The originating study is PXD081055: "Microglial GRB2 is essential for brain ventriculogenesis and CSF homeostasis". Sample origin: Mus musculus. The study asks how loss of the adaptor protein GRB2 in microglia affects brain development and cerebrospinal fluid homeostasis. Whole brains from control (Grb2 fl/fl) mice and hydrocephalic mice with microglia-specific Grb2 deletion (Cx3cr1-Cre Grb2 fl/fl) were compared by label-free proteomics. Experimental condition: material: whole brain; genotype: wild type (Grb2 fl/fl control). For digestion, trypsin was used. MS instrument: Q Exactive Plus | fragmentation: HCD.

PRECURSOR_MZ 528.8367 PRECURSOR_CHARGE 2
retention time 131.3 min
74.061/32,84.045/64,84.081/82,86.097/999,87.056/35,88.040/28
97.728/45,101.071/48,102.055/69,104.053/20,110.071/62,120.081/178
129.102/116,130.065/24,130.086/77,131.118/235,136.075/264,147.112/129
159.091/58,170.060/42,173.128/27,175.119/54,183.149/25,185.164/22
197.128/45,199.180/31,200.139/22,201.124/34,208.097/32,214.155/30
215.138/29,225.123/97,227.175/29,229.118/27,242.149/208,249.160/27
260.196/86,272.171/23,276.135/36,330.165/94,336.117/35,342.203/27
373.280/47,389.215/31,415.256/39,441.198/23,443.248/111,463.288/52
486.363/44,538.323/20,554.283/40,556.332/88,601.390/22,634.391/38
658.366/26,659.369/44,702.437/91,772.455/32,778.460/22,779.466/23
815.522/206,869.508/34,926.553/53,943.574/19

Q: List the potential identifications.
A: LQLTDLLIK [confident]

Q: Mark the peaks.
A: y1 (147.112); y2 (260.196); y3 (373.280); y4 (486.363); y5 (601.390); y6 (702.437); y7 (815.522); y8 (943.574); b2 (242.149); y1-H2O (129.102); y1-NH3 (130.086); y8-NH3 (926.553); y8-H2O²⁺ (463.288); b2-NH3 (225.123); b5-NH3 (554.283); b7-H2O (779.466); a2 (214.155); internal-LT-H2O (197.128); internal-LL-CO (199.180); internal-DL-CO (201.124); internal-LT (215.138); internal-LL (227.175); internal-DL (229.118); internal-LTD (330.165); internal-DLL (342.203); internal-LTDL (443.248); imm. T (74.061); imm. Q-NH3 (84.045); imm. K-NH3 (84.081); imm. L/I (86.097); imm. D (88.040); imm. Q (101.071)

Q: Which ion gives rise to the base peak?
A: What appears at m/z 86.097 is imm. L/I, namely the immonium ion of leucine or isoleucine.

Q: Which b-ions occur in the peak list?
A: b2.

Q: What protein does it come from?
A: Triple functional domain protein (Trio, Q0KL02), residues 2091 to 2099.

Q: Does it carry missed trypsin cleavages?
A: No site was missed.